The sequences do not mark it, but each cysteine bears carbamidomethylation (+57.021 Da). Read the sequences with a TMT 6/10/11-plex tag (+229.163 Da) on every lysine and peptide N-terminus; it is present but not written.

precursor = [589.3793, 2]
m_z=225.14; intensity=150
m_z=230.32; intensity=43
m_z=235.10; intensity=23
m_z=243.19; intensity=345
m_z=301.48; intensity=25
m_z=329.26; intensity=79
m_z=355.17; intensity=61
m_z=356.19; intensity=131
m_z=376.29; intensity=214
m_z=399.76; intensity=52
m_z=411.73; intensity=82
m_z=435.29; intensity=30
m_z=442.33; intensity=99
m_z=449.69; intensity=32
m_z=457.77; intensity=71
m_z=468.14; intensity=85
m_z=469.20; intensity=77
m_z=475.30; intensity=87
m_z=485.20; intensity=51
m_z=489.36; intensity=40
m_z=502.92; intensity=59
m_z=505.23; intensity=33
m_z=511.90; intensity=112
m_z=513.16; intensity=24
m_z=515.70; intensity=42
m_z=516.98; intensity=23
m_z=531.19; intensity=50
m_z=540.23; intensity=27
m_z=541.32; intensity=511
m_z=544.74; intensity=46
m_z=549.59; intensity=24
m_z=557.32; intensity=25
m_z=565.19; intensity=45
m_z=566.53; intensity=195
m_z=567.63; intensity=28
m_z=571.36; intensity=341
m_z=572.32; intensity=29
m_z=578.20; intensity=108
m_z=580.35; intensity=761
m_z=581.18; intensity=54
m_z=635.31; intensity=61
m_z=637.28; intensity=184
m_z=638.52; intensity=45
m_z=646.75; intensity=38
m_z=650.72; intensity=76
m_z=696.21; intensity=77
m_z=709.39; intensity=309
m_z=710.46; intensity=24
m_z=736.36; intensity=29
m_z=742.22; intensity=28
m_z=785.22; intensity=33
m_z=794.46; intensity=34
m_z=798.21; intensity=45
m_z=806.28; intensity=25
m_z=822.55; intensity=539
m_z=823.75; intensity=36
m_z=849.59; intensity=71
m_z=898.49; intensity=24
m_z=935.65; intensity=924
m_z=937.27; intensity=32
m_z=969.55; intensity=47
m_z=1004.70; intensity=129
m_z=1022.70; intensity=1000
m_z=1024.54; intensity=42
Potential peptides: {"VLVPALLSH": 0.99}
PTMs: only the fixed ones; Calculated mass: 1176.7433 Da; Mass error: +0.6 ppm; Matched intensity: 65%; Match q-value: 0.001; Taxon: Paratrimastix pyriformis; Observed mass: 1176.744 Da; Termini: one end was not made by the enzyme; Residues whose order the peaks leave open: none
Explained peaks: 225.14 = y2-H2O, 235.10 = y4 2+, 243.19 = y2, 329.26 = b1, 356.19 = y3, 442.33 = b2, 540.23 = y5, 541.32 = b3, 580.35 = precursor-H2O 2+, 637.28 = y6, 709.39 = b5, 710.46 = b5 13C, 736.36 = y7, 822.55 = b6, 849.59 = y8, 935.65 = b7, 1004.70 = b8-H2O, 1022.70 = b8

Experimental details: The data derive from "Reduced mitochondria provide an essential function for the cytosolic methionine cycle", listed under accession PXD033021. The sample was sourced from Paratrimastix pyriformis. The sample: material: cells; tmt channels: differential centrifugation subcellular fractions (LOPIT). The proteins were cleaved with trypsin. The fragmentation method was CID, and the measurements were made on Orbitrap Fusion. Fragment m/z values are accurate only to about 0.5.